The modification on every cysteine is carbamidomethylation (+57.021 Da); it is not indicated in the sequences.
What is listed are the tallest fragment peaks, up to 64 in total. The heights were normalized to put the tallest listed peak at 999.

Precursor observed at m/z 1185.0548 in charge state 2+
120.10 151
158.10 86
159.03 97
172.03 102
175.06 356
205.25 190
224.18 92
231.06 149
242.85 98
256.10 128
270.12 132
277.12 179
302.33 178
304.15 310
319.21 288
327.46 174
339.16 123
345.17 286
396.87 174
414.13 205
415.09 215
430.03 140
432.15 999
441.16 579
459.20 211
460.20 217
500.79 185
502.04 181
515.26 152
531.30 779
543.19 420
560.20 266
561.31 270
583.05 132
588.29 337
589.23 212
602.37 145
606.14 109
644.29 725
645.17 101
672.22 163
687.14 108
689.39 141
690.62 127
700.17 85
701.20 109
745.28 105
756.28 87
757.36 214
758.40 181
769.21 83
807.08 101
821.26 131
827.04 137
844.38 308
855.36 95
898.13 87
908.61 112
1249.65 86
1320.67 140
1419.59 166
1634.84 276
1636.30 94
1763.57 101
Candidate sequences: {"ESANGFETNVASGTCSIIVQER": "firm"}
Modifications: only the fixed ones
Calculated monoisotopic mass: 2368.0965 Da
Precursor error: -0.6 ppm
Bond coverage: 13 of 21
Stretches of unproven order: E1-G5, T8-N9, S12-C15
Interpreted peaks: y1 +R 175.06, y2 +E 304.15, y3 +Q 432.15, y4 +V 531.30, y5 +I 644.29, y6 +I 757.36, y7 +S 844.38, y11 1249.65, y12 +A 1320.67, y13 +V 1419.59, y15 +TN 1634.84, b5 459.20, b6 +F 606.14, y1-NH3 158.10, y3-H2O 414.13, y3-NH3 415.09, b3-H2O 270.12, b5-H2O 441.16, b6-H2O 588.29, imm. F 120.10, y5 isotope 645.17

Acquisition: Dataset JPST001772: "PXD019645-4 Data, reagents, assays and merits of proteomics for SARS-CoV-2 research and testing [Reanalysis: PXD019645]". Protein digestion was performed with trypsin. Acquisition instrument: Orbitrap Fusion Lumos. Expect fragment mass errors of up to 0.5 m/z.